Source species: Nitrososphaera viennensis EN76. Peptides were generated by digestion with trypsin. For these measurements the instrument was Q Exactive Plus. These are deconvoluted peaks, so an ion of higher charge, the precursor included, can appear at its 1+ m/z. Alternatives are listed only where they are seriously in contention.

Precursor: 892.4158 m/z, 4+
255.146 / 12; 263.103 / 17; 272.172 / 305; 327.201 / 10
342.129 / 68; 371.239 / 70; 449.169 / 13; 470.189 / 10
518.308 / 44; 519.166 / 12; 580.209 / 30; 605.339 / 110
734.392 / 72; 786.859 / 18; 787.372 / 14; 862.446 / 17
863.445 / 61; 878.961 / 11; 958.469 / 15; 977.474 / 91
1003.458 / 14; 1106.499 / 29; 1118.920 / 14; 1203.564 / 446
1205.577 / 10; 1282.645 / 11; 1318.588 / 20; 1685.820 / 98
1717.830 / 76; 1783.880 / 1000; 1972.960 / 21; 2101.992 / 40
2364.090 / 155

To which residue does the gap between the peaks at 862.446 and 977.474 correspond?
Observed 115.028, residue mass 115.027, matched to aspartate (D).

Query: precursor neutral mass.
That works out to 3565.634 Da: (m/z − 1.00728) × 4.

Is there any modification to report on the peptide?
Negative.

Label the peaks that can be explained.
272.172 -> y2, 371.239 -> y3, 518.308 -> y4, 605.339 -> y5, 734.392 -> y6, 862.446 -> y7, 977.474 -> y8, 1106.499 -> y9, 1203.564 -> y10, 1318.588 -> y11, 519.166 -> b5, 786.859 -> b14 2+, 1685.820 -> b15, 958.469 -> b17 2+, 1972.960 -> b18, 2101.992 -> b19, 2364.090 -> b21, 255.146 -> y2-NH3, 1717.830 -> y30-NH3 2+, 263.103 -> FD internal, 342.129 -> DPE internal, 449.169 -> GEFD internal, 470.189 -> PEDQ internal

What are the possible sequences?
DDSNSKPEPAREFVIVMGEFDPEDQESFVPR
Match probability: 0.99

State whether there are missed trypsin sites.
1 missed, following R11.